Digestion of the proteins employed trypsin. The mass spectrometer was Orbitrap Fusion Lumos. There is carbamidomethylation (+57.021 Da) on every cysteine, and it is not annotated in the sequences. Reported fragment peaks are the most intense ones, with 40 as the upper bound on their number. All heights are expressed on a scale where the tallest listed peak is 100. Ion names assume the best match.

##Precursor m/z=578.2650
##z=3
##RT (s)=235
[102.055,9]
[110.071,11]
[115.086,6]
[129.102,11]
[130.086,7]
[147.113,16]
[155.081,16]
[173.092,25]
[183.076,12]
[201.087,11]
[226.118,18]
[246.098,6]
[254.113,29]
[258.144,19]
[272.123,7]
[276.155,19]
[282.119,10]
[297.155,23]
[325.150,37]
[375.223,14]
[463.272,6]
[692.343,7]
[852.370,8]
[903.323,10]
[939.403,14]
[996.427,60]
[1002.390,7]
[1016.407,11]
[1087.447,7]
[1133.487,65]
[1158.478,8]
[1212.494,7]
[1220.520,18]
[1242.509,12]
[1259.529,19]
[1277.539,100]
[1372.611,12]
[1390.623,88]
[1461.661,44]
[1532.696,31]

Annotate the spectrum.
[(147.11, "y1"), (276.16, "y2"), (375.22, "y3"), (692.34, "y6"), (852.37, "y7"), (939.40, "y8"), (996.43, "y9"), (1133.49, "y10"), (1220.52, "y11"), (1277.54, "y12"), (1390.62, "y13"), (1461.66, "y14"), (1532.70, "y15"), (201.09, "b2"), (272.12, "b3"), (129.10, "y1-H2O"), (130.09, "y1-NH3"), (258.14, "y2-H2O"), (1259.53, "y12-H2O"), (1372.61, "y13-H2O"), (183.08, "b2-H2O"), (254.11, "b3-H2O"), (325.15, "b4-H2O"), (102.06, "a1"), (173.09, "a2"), (282.12, "int GSH"), (110.07, "imm. H")]

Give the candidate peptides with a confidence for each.
EAAALGSHGSCSTEVEK [secure, 99%]

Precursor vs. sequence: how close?
Referenced to the computed m/z of 578.2651, the error is -0.1 ppm.

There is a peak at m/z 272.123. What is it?
Peak at m/z 272.123, assigned b3: the first 3 residues (EAA), charge 1+.

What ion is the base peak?
That's y12 at m/z 1277.539, in other words the last 12 residues (GSHGSCSTEVEK), charge 1+.

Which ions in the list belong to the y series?
y1, y2, y3, y6, y7, y8, y9, y10, y11, y12, y13, y14 and y15.